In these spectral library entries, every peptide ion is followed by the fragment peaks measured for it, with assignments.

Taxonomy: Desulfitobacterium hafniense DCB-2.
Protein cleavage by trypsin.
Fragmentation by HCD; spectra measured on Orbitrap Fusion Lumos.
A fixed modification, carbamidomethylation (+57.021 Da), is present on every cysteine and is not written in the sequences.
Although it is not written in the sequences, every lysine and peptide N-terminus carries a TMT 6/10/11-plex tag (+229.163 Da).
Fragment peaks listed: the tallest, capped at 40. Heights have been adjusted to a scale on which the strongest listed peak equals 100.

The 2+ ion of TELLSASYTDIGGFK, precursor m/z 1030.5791
(120.0817 5) <imm. F>;(136.0767 8) <imm. Y>;(173.1509 9);(176.1609 10)
(178.2537 66);(186.1542 6);(188.1610 9);(230.1718 100) <intact tag>
(287.1935 6);(303.2251 15) <a1>;(331.2203 26) <b1>;(376.2786 47) <y1>
(432.2692 21) <a2>;(460.2641 100) <b2>;(523.3488 12) <y2>;(545.3542 24) <a3>
(573.3489 68) <b3>;(580.3705 16) <y3>;(637.3916 39) <y4>;(658.4383 8) <a4>
(686.4333 40) <b4>;(745.4697 9) <a5>;(750.4758 25) <y5>;(755.4545 11) <b5-H2O>
(773.4661 30) <b5>;(826.4941 7) <b6-H2O>;(844.5033 16) <b6>;(865.5039 7) <y6>
(913.5242 9) <b7-H2O>;(915.5378 6);(931.5347 16) <b7>;(966.5497 10) <y7>
(967.5273 31);(1077.5963 6);(1130.6158 8);(1216.6451 7) <y9>
(1217.6508 9) <y9 M+1>;(1310.6722 13) <b10>;(1311.6770 23);(1375.7223 11)
Assignment confidence: high

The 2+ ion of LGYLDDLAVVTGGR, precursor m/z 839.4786
(136.0769 8) <imm. Y>;(158.0937 12) <y1-NH3>;(175.1204 18) <y1>;(176.1611 8)
(188.1612 14);(201.1250 6) <int VT>;(215.1156 7) <y2-NH3>;(230.1721 96) <intact tag>
(272.1376 11) <y3-NH3>;(289.1644 9) <y3>;(300.1580 9) <int DLA>;(315.2622 27) <a1>
(343.2574 23) <b1>;(344.1483 13) <int LDD>;(373.1863 12) <y4-NH3>;(390.2130 12) <y4>
(400.2793 24) <b2>;(415.1859 9) <int DDLA>;(489.2820 9) <y5>;(535.3489 20) <a3>
(563.3440 29) <b3>;(588.3513 8) <y6>;(659.3890 10) <y7>;(676.4290 11) <b4>
(748.3568 7);(772.4734 71) <y8>;(791.4564 24) <b5>;(887.5013 48) <y9>
(906.4840 100) <b6>;(1002.5294 13) <y10>;(1019.5692 30) <b7>;(1062.6115 6) <a8>
(1090.6063 47) <b8>;(1115.6136 15) <y11>;(1189.6755 13) <b9>;(1278.6774 8) <y12>
(1335.6991 33) <y13>;(1448.7838 12);(1502.7974 12);(1519.8212 43)
Assignment confidence: high

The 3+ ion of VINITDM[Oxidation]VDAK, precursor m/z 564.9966
(136.0770 10);(155.1193 3);(171.0780 3);(182.0464 8)
(199.0731 4) <int TD-H2O>;(217.0839 4) <int TD>;(219.1182 6);(230.1723 24) <intact tag>
(263.0721 12) <int DM[Oxidation]>;(279.1002 3);(301.2467 9) <a1>;(329.2420 23) <b1>
(364.1208 5) <int TDM[Oxidation]>;(368.2376 6);(376.2797 26) <y1>;(376.7509 10)
(385.7563 3);(434.2650 3);(442.3273 23) <b2>;(447.3176 59) <y2>
(511.3210 7);(520.3265 5);(528.3763 6) <a3>;(543.9989 5)
(556.3714 100) <b3>;(562.3456 77) <y3>;(641.4615 12) <a4>;(661.4150 22) <y4>
(669.4565 29) <b4>;(671.3993 5);(735.3588 3);(744.4529 5) <y5-CH4SO>
(752.4946 3) <b5-H2O>;(770.5054 9) <b5>;(859.4808 7) <y6-CH4SO>;(867.5219 3) <b6-H2O>
(885.5328 40) <b6>;(968.5709 3) <b7-CH4SO>;(1032.5695 4) <b7>;(1033.5721 4) <b7 M+1>
Assignment confidence: high